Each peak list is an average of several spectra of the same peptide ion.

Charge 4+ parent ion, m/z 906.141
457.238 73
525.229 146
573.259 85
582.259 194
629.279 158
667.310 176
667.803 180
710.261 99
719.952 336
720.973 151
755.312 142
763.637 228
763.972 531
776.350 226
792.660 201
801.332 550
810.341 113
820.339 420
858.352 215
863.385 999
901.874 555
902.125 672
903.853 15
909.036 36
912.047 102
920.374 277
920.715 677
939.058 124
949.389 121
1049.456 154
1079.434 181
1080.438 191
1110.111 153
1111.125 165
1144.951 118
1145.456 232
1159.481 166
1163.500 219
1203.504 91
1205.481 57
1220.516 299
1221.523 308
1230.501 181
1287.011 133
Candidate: HNDLDDVGNDTYHHTFFEMLGNWSFGDYFK
Match confidence: 0.90
Modified residues: none | Chemical formula: C165H217N41O51S | Monoisotopic mass: 3620.5368 Da
Peak identities: 457.238 y3, 525.229 y8^2+, 582.259 y9^2+, 629.279 y5, 667.310 y11^2+, 667.803 y11^2+ 13C, 710.261 b6, 719.952 b18^3+, 763.637 b19^3+, 763.972 b19^3+ 13C, 776.350 y6, 801.332 b20^3+, 820.339 b21^3+, 858.352 b22^3+, 863.385 y7, 901.874 prec-NH3^4+, 902.125 prec-NH3^4+ 13C, 920.374 b23^3+, 920.715 b23^3+ 13C, 949.389 b24^3+, 1049.456 y8, 1079.434 b18^2+, 1110.111 b28^3+, 1144.951 b19^2+, 1145.456 b19^2+ 13C, 1163.500 y9, 1203.504 y10-NH3, 1220.516 y10, 1221.523 y10 13C, 1287.011 b22^2+

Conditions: The material is from Zea mays. How were the ions fragmented? By CID.